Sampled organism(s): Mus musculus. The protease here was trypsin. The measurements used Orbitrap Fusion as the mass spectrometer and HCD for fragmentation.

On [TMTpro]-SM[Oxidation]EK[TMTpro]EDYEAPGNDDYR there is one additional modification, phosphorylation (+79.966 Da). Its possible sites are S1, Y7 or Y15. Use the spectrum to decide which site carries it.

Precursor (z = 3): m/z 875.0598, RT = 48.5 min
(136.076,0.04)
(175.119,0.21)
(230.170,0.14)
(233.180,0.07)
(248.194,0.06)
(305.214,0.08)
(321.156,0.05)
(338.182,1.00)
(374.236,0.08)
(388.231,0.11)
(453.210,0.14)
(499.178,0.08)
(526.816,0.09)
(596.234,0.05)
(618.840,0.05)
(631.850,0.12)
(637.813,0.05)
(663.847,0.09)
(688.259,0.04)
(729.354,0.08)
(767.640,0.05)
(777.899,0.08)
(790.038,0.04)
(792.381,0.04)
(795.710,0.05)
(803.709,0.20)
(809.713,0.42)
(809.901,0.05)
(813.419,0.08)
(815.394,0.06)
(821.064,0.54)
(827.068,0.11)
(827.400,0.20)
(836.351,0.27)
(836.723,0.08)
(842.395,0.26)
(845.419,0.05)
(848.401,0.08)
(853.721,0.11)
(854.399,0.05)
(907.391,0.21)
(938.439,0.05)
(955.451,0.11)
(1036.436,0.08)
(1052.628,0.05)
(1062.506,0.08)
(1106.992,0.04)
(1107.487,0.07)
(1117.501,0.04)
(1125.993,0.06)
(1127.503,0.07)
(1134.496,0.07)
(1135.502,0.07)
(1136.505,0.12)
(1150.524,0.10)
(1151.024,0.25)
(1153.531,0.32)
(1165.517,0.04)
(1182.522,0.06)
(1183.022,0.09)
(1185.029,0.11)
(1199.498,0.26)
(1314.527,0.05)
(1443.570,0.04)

y13++ at 938.439, y10 at 1199.498 and y11 at 1314.527 will fit S1 but will not fit Y7. The ions y2 at 338.182, y7 at 836.351 and y10 at 1199.498 fit S1 and not Y15. The site of modification is S1; the peptide is [TMTpro]-S[Phospho]M[Oxidation]EK[TMTpro]EDYEAPGNDDYR.

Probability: 0.99
Peak identities:
338.18 → y2
836.35 → y7
842.40 → parent-H3PO4+++
1199.50 → y10
175.12 → y1
907.39 → y8
453.21 → y3
853.72 → parent-CH4SO+++
663.85 → b6-H3PO4++
499.18 → internal PGNDD
305.21 → intact tag
1036.44 → y9
1134.50 → b14-H2O++
1314.53 → y11
845.42 → b9-H3PO4++
321.16 → y2-NH3
809.90 → b8-H3PO4++
938.44 → y13++
136.08 → imm Y
1443.57 → y12